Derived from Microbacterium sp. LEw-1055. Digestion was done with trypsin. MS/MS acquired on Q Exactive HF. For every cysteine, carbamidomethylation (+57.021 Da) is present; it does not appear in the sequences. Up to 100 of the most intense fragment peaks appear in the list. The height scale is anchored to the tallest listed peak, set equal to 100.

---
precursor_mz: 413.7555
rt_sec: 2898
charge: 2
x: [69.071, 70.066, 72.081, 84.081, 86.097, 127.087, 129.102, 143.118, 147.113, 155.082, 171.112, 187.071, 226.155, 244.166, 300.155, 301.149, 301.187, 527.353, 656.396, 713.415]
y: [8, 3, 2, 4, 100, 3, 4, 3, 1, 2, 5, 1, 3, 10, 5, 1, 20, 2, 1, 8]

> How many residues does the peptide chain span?
Residue count: 8.

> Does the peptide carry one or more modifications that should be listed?
No.

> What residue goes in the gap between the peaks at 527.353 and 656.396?
That is a gap of 129.043, so it matches glutamate (E) (residue mass 129.043).

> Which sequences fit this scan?
  IGELIGPK	0.99

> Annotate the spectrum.
70.066: imm P, 84.081: imm K-17, 86.097: imm L/I, 127.087: GP-28 internal, 129.102: y1-18, 143.118: a2, 147.113: y1, 155.082: GP internal, 171.112: b2, 187.071: GE internal, 226.155: y2-18, 244.166: y2, 300.155: b3, 301.187: y3, 527.353: y5, 656.396: y6, 713.415: y7

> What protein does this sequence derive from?
Polyribonucleotide nucleotidyltransferase (pnp, A0A147F1T9, Microbacterium testaceum), residues 605 to 612 (not unique: other genes encoding it, 1).